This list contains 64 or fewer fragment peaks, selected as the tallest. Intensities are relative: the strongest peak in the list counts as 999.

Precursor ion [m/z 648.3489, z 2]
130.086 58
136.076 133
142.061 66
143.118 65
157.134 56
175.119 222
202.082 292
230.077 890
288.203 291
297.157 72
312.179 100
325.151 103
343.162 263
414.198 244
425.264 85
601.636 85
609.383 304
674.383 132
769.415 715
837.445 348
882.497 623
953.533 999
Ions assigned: y1+ +R 175.119, y2+ +H 312.179, y3+ +I 425.264, y5+ +AL 609.383, y6+ +C(cam) 769.415, y7+ +L 882.497, y8+ +A 953.533, b2+ +(cam)-DG 230.077, b3+ +L 343.162, b4+ +A 414.198, b3-H2O+ 325.151, a2+ 202.082
Rank 1: (cam)-DGLALC(cam)ALIHR
Chance of being right: 0.65
Close rivals: D(cam)GLALC(cam)ALIHR (prob. 0.05); another sequence or form (prob. 0.30)
The site of the modification is ambiguous.

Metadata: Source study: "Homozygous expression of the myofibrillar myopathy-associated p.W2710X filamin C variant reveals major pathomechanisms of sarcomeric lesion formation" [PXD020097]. Species: Mus musculus. The sample: material: soleus muscle fiber sarcoplasm, laser-microdissected; extract: tryptic digest. The sample was digested using trypsin. The spectra were recorded on Q Exactive.